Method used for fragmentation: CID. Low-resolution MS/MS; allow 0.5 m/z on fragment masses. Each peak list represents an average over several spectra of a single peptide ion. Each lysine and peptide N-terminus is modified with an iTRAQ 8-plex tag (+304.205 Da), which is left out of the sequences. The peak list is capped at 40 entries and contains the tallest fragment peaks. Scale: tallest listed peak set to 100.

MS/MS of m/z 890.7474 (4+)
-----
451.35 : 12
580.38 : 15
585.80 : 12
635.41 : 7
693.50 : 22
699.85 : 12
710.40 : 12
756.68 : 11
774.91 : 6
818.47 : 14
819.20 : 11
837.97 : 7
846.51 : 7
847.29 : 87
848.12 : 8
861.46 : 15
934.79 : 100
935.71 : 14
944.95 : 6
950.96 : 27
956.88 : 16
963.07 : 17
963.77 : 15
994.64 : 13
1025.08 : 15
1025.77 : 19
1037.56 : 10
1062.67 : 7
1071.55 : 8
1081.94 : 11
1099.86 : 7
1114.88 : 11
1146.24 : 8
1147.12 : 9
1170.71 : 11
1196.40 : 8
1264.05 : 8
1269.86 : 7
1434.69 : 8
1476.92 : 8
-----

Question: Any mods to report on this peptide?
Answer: Modifications to report: none.

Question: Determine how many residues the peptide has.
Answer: 27 residues in total.

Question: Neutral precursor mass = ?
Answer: 3558.960 Da. Working: subtract the proton mass 1.00728 from the m/z, then multiply by 4.

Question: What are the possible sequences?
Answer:
#1 SLQVEPLVVELDQLGSEGSQLQNVLEK (0.99)

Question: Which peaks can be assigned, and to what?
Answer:
451.35 → y1+
580.38 → y2+
693.50 → y3+
710.40 → y10++
774.91 → y11++
818.47 → y12++
847.29 → y13++
1025.08 → y16++
1081.94 → y17++
1146.24 → y18++
861.46 → b5+
1071.55 → b7+
1170.71 → b8+
1269.86 → b9+
635.41 → b9++
756.68 → b11++
934.79 → b14++
963.07 → b15++
1099.86 → b18++
1264.05 → b21++
1434.69 → b24++
837.97 → y13-H2O++

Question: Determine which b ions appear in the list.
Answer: b5, b7, b8, b9, b11, b14, b15, b18, b21 and b24.

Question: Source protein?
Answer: Monothiol glutaredoxin-S12, chloroplastic (GRXS12, Q8LBS4), residues 107 to 133.

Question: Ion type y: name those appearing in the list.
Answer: y1, y2, y3, y10, y11, y12, y13, y16, y17 and y18.